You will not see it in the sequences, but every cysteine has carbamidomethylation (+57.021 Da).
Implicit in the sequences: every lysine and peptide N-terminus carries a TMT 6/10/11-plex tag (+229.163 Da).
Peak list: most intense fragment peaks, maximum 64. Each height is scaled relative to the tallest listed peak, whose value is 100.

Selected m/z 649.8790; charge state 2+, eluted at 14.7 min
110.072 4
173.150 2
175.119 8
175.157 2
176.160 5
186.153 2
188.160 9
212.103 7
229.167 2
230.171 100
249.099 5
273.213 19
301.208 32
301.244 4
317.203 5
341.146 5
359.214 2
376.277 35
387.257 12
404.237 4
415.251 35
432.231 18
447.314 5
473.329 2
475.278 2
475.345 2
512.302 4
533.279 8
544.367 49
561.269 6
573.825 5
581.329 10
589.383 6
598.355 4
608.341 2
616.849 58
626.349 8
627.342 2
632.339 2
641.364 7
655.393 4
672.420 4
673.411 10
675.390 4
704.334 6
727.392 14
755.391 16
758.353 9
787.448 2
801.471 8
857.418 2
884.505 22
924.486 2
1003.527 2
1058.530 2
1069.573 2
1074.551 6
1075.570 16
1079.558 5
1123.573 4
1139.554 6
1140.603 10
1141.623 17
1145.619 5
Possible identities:
1) ANPNEPAK 0.99
Modified residues: only the fixed ones | Molecular formula: C51[13C]8H97N13[15N]2O17 | Theoretical neutral mass: 1297.7396 Da | Matched intensity: 57% | Cleavages seen: 7 of 7 | Source protein: Cytochrome P450 1B1 (CYP1B1, Q16678)
Marked peaks:
| m/z | ion |
|---|---|
| 376.277 | y1 |
| 447.314 | y2 |
| 544.367 | y3 |
| 673.411 | y4 |
| 787.448 | y5 |
| 884.505 | y6 |
| 301.208 | b1 |
| 415.251 | b2 |
| 512.302 | b3 |
| 626.349 | b4 |
| 755.391 | b5 |
| 655.393 | y4-H2O |
| 608.341 | b4-H2O |
| 273.213 | a1 |
| 387.257 | a2 |
| 598.355 | a4 |
| 727.392 | a5 |
| 641.364 | prec-NH3 2+ |
| 341.146 | int. PNE |
| 230.171 | cleaved tag |

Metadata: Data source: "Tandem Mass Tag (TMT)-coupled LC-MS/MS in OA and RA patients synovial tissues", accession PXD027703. The sample originates from Homo sapiens. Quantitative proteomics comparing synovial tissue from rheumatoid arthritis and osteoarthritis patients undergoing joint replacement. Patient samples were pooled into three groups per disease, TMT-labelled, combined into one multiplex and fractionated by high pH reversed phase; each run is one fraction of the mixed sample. Conditions of this sample: run type: fraction series; material: synovial tissue; mixed groups: rheumatoid arthritis pools and osteoarthritis pools; extract: high pH reversed-phase peptide fraction. Proteolytic enzyme: trypsin. Instrument = Q Exactive; fragmentation = HCD.